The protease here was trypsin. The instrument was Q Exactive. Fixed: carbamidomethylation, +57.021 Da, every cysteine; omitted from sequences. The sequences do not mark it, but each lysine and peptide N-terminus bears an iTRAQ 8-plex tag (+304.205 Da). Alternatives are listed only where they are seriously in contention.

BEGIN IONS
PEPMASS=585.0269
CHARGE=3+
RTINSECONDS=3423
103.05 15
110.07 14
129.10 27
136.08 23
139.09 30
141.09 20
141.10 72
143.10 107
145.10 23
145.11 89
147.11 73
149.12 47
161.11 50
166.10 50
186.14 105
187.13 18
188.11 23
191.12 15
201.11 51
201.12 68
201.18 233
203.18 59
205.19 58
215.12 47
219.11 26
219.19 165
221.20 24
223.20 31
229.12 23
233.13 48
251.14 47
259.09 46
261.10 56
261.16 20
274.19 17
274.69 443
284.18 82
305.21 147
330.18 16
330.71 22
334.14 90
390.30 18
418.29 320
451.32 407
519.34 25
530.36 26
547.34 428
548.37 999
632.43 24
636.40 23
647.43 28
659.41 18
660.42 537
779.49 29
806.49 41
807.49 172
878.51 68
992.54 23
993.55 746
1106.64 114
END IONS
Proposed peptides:
1. LELFADIVPK - high
Formula: C69[13C]14H137N17[15N]2O21 | Calculated monoisotopic mass: 1752.0647 Da | Mass error: -3.3 ppm | Explained intensity: 71% | Residues the ladder does not order: none
Identified fragments:
191.12: internal-FA-CO
201.12: internal-DI-CO
219.11: internal-FA
229.12: internal-DI
261.16: internal-LF
274.69: y2++
305.21: whole tag
334.14: internal-FAD
390.30: a1
418.29: b1
451.32: y1
519.34: a2
547.34: b2
548.37: y2
632.43: a3
647.43: y3
660.42: b3
779.49: a4
807.49: b4
878.51: b5
993.55: b6
1106.64: b7